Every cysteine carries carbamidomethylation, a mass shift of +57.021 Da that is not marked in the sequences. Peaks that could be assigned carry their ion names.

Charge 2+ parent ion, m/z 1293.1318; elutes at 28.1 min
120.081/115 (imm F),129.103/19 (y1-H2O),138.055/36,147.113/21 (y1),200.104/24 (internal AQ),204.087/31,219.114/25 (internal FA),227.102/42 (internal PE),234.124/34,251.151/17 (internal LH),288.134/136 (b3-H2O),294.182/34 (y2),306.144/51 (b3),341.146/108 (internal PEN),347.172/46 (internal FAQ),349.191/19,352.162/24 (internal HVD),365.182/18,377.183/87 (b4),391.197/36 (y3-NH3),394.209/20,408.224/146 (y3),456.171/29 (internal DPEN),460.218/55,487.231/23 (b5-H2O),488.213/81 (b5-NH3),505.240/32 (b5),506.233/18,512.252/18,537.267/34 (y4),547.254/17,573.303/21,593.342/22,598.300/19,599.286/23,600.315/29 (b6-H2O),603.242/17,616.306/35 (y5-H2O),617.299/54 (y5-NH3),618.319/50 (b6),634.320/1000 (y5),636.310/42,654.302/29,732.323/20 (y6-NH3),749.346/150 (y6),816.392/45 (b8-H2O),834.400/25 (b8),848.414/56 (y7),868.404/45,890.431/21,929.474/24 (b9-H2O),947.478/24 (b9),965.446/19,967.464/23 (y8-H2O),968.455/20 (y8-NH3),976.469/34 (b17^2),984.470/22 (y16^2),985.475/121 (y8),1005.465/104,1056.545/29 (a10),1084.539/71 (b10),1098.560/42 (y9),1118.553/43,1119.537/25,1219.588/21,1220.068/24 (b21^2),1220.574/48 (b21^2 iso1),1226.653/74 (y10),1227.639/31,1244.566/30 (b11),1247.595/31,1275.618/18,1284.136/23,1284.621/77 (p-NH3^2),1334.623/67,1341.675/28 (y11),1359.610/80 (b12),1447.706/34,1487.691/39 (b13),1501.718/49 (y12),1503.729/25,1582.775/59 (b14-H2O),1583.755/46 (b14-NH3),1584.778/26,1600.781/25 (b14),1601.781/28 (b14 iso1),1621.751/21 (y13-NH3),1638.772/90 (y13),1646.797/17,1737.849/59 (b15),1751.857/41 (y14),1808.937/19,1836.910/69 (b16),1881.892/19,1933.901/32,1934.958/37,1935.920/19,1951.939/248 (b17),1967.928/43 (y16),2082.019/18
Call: GTFAQLSELHCDKLHVDPENFK
Posterior probability: 99%
Mods: only the fixed ones
Mass error: +4.3 ppm
Share of listed intensity explained: 79%
Backbone bonds with an ion: 18 of 21

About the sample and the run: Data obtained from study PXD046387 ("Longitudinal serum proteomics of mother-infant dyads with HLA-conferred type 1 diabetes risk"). The sample comes from Homo sapiens. The sample: material: cord blood serum; clinical group: HLA-conferred type 1 diabetes risk; time: birth. Enzymatic digestion was performed using trypsin. Setup: Q Exactive HF, HCD.